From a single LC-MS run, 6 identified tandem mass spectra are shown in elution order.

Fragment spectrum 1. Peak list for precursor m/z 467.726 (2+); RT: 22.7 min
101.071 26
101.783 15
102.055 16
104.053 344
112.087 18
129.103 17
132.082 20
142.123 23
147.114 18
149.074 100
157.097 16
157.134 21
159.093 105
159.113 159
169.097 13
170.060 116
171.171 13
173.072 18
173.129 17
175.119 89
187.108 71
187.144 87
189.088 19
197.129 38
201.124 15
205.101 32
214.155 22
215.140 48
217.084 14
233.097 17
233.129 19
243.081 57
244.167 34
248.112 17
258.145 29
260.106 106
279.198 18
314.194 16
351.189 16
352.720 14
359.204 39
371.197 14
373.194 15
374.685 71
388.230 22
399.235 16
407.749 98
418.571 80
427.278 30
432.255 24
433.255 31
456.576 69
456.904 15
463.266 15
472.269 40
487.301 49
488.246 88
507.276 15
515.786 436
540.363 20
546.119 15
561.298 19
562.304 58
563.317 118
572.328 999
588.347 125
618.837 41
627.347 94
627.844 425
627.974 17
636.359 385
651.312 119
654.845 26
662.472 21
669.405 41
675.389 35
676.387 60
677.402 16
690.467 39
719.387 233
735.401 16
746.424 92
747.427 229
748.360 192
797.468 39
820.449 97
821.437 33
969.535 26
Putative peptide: WPYESPR (0.90)
Chemical formula: C44H59N11O12 | Bonds covered: 5 of 6 | Protein's organism: Cellulophaga lytica | Observed mass: 933.437 Da | Order taken from the database: S5-P6
Fragment annotation:
175.119: y1
359.204: y3
488.246: y4
651.312: y5
748.360: y6
374.685: y6^2+
102.055: immonium E
112.087: immonium R-17
159.093: immonium W

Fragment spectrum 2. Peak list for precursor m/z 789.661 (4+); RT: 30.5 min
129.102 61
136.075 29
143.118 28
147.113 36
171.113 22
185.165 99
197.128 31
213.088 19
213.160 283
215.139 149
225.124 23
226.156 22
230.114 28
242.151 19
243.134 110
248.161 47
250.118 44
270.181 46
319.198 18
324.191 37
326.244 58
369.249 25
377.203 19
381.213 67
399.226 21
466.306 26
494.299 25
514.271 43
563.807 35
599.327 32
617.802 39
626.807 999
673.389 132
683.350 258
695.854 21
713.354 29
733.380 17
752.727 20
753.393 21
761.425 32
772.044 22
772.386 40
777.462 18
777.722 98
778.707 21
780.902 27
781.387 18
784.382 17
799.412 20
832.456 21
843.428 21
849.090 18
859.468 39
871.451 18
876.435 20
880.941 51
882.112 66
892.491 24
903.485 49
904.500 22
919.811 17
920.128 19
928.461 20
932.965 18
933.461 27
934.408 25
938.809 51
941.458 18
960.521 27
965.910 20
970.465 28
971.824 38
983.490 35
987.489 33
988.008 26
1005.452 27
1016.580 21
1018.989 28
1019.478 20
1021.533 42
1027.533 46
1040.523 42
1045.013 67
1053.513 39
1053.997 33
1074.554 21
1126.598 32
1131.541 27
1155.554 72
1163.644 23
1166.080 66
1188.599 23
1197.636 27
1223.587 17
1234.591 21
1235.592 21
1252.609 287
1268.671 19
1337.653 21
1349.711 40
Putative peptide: ELVGIVVDPKAETADIDTTNNTWPAKETK (0.99)
Chemical formula: C138H223N35O49 | Bonds covered: 17 of 28 | Protein's organism: Cellulophaga lytica | Observed mass: 3154.615 Da | Order taken from the database: E1-L2, P9-K10, A11-D17, P24-K26
Fragment annotation:
147.113: y1
248.161: y2
377.203: y3
673.389: y6
859.468: y7
960.521: y8
1074.554: y9
1188.599: y10
695.854: y12^2+
1053.513: y19^2+
1166.080: y21^2+
777.722: y21^3+
1223.587: y22^2+
849.090: y23^3+
882.112: y24^3+
919.811: y25^3+
938.809: y26^3+
971.824: y27^3+
243.134: b2
399.226: b4
129.102: y1-18
225.124: b2-18
324.191: b3-18
381.213: b4-18
494.299: b5-18
904.500: b9-18
215.139: a2
270.181: internal LVG
369.249: internal VGIV

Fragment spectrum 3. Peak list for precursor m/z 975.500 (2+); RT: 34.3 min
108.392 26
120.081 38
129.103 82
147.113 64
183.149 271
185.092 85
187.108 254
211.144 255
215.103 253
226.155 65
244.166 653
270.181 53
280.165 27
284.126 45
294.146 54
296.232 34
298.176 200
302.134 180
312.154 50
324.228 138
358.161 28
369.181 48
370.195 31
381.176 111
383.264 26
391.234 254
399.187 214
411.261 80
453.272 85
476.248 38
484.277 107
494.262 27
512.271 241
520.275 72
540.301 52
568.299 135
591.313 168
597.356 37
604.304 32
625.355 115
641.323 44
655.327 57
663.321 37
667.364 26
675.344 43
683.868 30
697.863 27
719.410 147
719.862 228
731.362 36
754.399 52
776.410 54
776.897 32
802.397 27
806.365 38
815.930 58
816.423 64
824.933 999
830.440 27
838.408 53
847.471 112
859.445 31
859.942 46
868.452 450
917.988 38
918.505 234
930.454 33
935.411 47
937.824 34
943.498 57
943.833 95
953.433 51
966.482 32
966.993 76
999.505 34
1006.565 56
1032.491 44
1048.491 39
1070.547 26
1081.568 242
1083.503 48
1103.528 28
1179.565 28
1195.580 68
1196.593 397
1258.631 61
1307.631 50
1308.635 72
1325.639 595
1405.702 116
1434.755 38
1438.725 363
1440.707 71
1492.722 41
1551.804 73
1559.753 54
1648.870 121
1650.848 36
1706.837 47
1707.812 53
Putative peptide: DVSPIIEDYAQKAEFPK (0.99)
Chemical formula: C89H136N20O29 | Bonds covered: 16 of 16 | Protein's organism: Cellulophaga lytica | Observed mass: 1948.985 Da | Order taken from the database: none
Fragment annotation:
147.113: y1
244.166: y2
391.234: y3
520.275: y4
591.313: y5
719.410: y6
847.471: y7
918.505: y8
1081.568: y9
1196.593: y10
1325.639: y11
663.321: y11^2+
1438.725: y12
719.862: y12^2+
1551.804: y13
776.410: y13^2+
1648.870: y14
824.933: y14^2+
868.452: y15^2+
917.988: y16^2+
215.103: b2
302.134: b3
399.187: b4
512.271: b5
625.355: b6
754.399: b7
1032.491: b9
1103.528: b10
1559.753: b14
1706.837: b15
129.103: y1-18
226.155: y2-18
830.440: y7-17
1179.565: y10-17
1307.631: y11-18
815.930: y14-18^2+
816.423: y14-17^2+
859.445: y15-18^2+
859.942: y15-17^2+
284.126: b3-18
381.176: b4-18
494.262: b5-18
187.108: a2
484.277: a5
597.356: a6
966.482: p-18^2+
966.993: p-17^2+
183.149: internal PI-28
185.092: internal SP
211.144: internal PI
280.165: internal SPI-18
298.176: internal SPI
324.228: internal PII
358.161: internal IED
411.261: internal SPII
453.272: internal PIIE
476.248: internal KAEF
568.299: internal PIIED
731.362: internal PIIEDY
120.081: immonium F
1308.635: y11-18 M+1

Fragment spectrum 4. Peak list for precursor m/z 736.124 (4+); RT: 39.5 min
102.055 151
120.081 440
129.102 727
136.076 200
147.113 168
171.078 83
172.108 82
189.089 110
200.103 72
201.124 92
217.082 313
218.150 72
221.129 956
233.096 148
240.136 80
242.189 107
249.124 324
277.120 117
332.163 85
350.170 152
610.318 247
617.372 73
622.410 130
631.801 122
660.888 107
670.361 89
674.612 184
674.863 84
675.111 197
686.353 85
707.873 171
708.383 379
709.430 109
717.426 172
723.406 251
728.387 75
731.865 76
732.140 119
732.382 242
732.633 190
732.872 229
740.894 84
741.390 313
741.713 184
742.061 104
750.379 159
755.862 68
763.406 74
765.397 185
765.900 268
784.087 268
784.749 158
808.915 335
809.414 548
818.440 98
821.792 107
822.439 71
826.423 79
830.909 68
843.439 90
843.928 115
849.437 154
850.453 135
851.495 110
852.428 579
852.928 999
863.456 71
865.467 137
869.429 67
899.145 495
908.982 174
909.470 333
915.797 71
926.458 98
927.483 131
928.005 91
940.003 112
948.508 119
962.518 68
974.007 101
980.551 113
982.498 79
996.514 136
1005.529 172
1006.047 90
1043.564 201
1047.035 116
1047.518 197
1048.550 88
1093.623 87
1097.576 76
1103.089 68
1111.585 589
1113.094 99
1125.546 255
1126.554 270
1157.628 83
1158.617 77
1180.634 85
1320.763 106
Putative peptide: TDYEKLVFEISSDGSINPKDALTEAAK (0.99)
Chemical formula: C129H205N31O47 | Bonds covered: 14 of 26 | Protein's organism: Cellulophaga lytica | Observed mass: 2940.467 Da | Order taken from the database: T1-D2, Y3-L6, G14-I16, P18-K19, D20-A25
Fragment annotation:
147.113: y1
218.150: y2
818.440: y8
1043.564: y10
1157.628: y11
707.873: y14^2+
765.397: y15^2+
808.915: y16^2+
852.428: y17^2+
908.982: y18^2+
1047.035: y20^2+
217.082: b2
750.379: b6
849.437: b7
996.514: b8
1125.546: b9
129.102: y1-18
201.124: y2-17
670.361: y13-18^2+
843.928: y17-17^2+
755.862: b13-17^2+
189.089: a2
731.865: p-17^4+
102.055: immonium E
120.081: immonium F
136.076: immonium Y
765.900: y15^2+ M+1
809.414: y16^2+ M+1
852.928: y17^2+ M+1
1126.554: b9 M+1

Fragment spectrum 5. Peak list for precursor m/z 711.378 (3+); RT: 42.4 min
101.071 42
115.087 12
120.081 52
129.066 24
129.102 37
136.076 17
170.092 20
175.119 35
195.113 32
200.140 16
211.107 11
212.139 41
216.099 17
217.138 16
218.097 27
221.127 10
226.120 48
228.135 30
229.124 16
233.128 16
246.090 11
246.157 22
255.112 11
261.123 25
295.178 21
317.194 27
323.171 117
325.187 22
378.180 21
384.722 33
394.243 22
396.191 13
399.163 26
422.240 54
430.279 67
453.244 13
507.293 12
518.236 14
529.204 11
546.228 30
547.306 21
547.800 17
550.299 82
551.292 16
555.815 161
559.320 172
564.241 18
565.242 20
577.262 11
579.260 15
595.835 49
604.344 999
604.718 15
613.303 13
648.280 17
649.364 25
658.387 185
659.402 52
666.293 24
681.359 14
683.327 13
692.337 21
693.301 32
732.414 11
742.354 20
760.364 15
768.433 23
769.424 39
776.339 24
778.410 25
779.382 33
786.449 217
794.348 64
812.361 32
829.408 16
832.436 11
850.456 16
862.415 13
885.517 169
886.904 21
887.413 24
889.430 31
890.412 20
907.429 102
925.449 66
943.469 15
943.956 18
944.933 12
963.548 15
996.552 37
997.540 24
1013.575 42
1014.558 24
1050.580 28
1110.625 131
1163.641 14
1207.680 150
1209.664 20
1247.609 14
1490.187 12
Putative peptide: GASGGSFFTIPPQVQVEIAAR (0.99)
Chemical formula: C96H150N26O29 | Bonds covered: 15 of 20 | Protein's organism: Cellulophaga lytica | Observed mass: 2131.112 Da | Order taken from the database: G1-A2, G4-F7, F8-T9
Fragment annotation:
175.119: y1
246.157: y2
317.194: y3
430.279: y4
559.320: y5
658.387: y6
786.449: y7
885.517: y8
1013.575: y9
507.293: y9^2+
1110.625: y10
555.815: y10^2+
1207.680: y11
604.344: y11^2+
129.066: b2
216.099: b3
564.241: b7
812.361: b9
925.449: b10
1247.609: b13
768.433: y7-18
769.424: y7-17
384.722: y7-18^2+
996.552: y9-17
547.306: y10-17^2+
595.835: y11-17^2+
255.112: b4-18
399.163: b6-18
546.228: b7-18
693.301: b8-18
794.348: b9-18
907.429: b10-18
101.071: a2
195.113: internal PP
200.140: internal QV-28
226.120: internal PQ
228.135: internal QV
323.171: internal PPQ
325.187: internal PQV
378.180: internal FFT-18
396.191: internal FFT
422.240: internal PPQV
453.244: internal PQVQ
550.299: internal PPQVQ
649.364: internal PPQVQV
681.359: internal PQVQVE
120.081: immonium F

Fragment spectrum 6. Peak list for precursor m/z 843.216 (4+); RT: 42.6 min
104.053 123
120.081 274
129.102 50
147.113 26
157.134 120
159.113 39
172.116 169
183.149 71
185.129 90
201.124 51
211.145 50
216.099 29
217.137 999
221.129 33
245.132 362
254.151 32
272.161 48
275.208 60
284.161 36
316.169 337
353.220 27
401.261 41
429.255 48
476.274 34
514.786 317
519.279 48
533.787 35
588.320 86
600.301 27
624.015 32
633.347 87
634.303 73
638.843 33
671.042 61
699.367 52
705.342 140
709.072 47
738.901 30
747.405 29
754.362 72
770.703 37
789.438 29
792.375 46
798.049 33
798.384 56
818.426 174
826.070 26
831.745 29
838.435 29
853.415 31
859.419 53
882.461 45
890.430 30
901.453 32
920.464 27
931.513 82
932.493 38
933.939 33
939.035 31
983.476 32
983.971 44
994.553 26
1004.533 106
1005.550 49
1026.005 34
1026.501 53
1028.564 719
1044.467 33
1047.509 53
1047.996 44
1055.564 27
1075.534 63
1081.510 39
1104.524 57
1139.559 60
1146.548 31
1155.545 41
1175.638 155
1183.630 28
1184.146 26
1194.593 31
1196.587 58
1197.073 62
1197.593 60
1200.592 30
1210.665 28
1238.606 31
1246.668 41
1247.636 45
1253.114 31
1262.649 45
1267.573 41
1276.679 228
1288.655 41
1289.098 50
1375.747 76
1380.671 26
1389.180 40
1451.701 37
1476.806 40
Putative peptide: NIRPDNKIDVSLQPLGHLILEPVANAIYEK (0.90)
Chemical formula: C152H249N41O45 | Bonds covered: 8 of 29 | Protein's organism: Cellulophaga lytica | Observed mass: 3368.835 Da | Order taken from the database: N1-I8, V10-Q13, P14-H17, L20-E21, P22-E29
Fragment annotation:
147.113: y1
1004.533: y9
1246.668: y11
939.035: y17^2+
476.274: b8^2+
533.787: b9^2+
747.405: b13^2+
633.347: b17^3+
671.042: b18^3+
789.438: b21^3+
129.102: y1-18
994.553: y18-17^2+
738.901: b13-17^2+
Likely interfering peptide: MIALSVDGAASHNEWIKDINEVQNTTVTFPIIADEDKK, 5+, precursor 843.43. Ions: b2 245.132, y2 275.208, b3 316.169, b4 429.255, y4 519.279, y5 634.303, y6 705.342, y7 818.426, y8 931.513, y9 1028.564, y10 1175.638, y11 1276.679, y12 1375.747, y13 1476.806

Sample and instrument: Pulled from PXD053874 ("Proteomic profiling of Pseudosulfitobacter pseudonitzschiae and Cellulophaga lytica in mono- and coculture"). The study covers Cellulophaga lytica and Pseudosulfitobacter pseudonitzschiae. Sample conditions: material: cells from agar colonies; medium: RMAR agar (1.2% agar). The digest was prepared with trypsin. Spectra were recorded on Orbitrap Exploris 480 using HCD fragmentation.